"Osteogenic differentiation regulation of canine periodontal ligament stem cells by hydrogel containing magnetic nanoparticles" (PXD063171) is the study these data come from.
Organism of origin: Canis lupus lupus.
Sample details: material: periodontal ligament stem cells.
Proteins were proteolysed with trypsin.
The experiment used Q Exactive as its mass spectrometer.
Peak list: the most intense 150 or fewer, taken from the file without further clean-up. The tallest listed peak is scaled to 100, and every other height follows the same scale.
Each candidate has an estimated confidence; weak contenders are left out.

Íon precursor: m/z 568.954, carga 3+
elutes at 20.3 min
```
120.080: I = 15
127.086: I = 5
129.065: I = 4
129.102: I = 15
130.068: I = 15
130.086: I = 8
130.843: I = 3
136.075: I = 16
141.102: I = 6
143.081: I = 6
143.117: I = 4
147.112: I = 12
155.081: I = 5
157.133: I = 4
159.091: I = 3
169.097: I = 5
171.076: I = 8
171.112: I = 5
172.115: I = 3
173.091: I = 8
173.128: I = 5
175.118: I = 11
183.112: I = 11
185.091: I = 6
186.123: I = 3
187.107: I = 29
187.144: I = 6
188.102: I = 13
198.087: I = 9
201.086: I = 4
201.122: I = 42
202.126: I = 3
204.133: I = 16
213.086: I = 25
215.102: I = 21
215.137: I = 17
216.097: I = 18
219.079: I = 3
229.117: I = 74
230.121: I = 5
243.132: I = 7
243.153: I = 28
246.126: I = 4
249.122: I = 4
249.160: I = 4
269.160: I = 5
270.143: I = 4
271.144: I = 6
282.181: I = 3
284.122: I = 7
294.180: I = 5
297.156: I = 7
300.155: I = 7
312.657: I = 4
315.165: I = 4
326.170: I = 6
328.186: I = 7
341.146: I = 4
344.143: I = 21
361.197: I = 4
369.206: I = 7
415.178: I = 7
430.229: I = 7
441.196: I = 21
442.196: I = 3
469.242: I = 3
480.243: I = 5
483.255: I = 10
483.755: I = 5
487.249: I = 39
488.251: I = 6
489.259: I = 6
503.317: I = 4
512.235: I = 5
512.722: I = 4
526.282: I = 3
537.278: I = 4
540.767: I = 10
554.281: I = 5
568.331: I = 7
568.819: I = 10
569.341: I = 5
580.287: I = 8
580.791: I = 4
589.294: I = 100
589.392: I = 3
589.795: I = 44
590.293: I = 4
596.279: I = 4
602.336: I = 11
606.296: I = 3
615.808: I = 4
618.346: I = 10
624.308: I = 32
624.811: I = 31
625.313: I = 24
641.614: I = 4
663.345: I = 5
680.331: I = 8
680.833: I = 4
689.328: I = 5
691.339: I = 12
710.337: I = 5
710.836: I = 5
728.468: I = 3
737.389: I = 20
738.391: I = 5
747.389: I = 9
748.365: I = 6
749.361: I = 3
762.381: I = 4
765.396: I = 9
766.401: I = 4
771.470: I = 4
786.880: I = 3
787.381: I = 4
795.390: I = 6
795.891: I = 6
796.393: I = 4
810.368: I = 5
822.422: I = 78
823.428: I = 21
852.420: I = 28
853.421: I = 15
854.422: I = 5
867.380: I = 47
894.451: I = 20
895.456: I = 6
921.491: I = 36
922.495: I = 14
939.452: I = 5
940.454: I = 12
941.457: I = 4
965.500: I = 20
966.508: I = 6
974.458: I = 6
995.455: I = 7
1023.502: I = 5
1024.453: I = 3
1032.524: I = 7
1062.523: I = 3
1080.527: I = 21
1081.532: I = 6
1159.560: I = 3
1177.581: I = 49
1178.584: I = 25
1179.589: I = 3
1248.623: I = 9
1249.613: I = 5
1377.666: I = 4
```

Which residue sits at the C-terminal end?
K = lysine.

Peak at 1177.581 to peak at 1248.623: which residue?
It works out to 71.042, which fits alanine (A) (residue mass 71.037).

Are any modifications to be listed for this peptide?
Nope.

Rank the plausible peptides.
IDVEAPDIDIHGPEGK, probability 99%

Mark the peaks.
147.112 -> y1; 204.133 -> y2; 430.229 -> y4; 487.249 -> y5; 624.308 -> y6; 312.657 -> y6++; 737.389 -> y7; 852.420 -> y8; 965.500 -> y9; 483.255 -> y9++; 1080.527 -> y10; 540.767 -> y10++; 1177.581 -> y11; 589.294 -> y11++; 1248.623 -> y12; 1377.666 -> y13; 689.328 -> y13++; 229.117 -> b2; 328.186 -> b3; 129.102 -> y1-H2O; 130.086 -> y1-NH3; 186.123 -> y2-H2O; 187.107 -> y2-NH3; 315.165 -> y3-H2O; 469.242 -> y5-H2O; 606.296 -> y6-H2O; 1062.523 -> y10-H2O; 1159.560 -> y11-H2O; 580.287 -> y11-H2O++; 615.808 -> y12-H2O++; 680.331 -> y13-H2O++; 787.381 -> y15-H2O++; 201.122 -> a2; 127.086 -> GP-CO internal; 141.102 -> AP-CO internal; 155.081 -> GP internal; 169.097 -> AP internal; 173.091 -> EA-CO internal; 185.091 -> PD-CO internal; 201.086 -> EA internal; 213.086 -> PD internal; 215.102 -> DV internal; 284.122 -> APD internal; 300.155 -> VEA internal; 326.170 -> PDI internal; 341.146 -> GPEG internal; 344.143 -> DVE internal; 415.178 -> DVEA internal; 441.196 -> PDID internal; 554.281 -> PDIDI internal; 691.339 -> PDIDIH internal; 202.126 -> a2 iso1; 230.121 -> b2 iso1; 442.196 -> PDID internal iso1; 483.755 -> y9++ iso1; 488.251 -> y5 iso1; 580.791 -> y11-H2O++ iso1; 589.795 -> y11++ iso1; 590.293 -> y11++ iso2; 625.313 -> y6 iso1; 680.833 -> y13-H2O++ iso1; 738.391 -> y7 iso1; 853.421 -> y8 iso1; 854.422 -> y8 iso2; 966.508 -> y9 iso1; 1081.532 -> y10 iso1; 1178.584 -> y11 iso1; 1179.589 -> y11 iso2
Apparently also in the isolation window: LEFEDGSVLK/2 at m/z 568.80, with 243.132 -> b2; 503.317 -> y5; 618.346 -> y6; 747.389 -> y7; 894.451 -> y8; 1023.502 -> y9